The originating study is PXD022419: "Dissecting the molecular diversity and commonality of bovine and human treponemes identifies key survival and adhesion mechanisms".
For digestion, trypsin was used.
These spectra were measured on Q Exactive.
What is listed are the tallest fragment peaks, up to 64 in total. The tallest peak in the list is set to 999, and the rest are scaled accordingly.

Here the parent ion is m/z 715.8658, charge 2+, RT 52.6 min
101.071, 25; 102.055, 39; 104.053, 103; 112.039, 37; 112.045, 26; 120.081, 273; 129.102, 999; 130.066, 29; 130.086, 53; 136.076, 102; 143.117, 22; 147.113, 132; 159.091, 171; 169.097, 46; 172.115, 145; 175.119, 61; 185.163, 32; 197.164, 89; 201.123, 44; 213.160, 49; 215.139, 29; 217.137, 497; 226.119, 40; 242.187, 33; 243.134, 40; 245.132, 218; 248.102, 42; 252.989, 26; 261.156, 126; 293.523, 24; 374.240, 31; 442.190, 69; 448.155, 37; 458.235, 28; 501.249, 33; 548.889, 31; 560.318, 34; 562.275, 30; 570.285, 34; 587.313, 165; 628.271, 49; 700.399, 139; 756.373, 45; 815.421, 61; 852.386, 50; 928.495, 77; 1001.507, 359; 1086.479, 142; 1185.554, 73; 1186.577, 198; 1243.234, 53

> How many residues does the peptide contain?
Residues: 12.

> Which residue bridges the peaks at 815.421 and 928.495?
For a gap of 113.074, the match is leucine or isoleucine (L/I), with residue mass 113.084.

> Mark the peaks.
102.055 -> immonium E, 104.053 -> immonium M, 175.119 -> y1, 217.137 -> a2, 245.132 -> b2, 570.285 -> y5-NH3, 587.313 -> y5, 700.399 -> y6, 815.421 -> y7, 928.495 -> y8, 1186.577 -> y10

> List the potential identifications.
MLEELDIPESVR - firm

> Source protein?
Galactokinase (TPE_1674, S6A474, Treponema pedis), residues 273 to 284.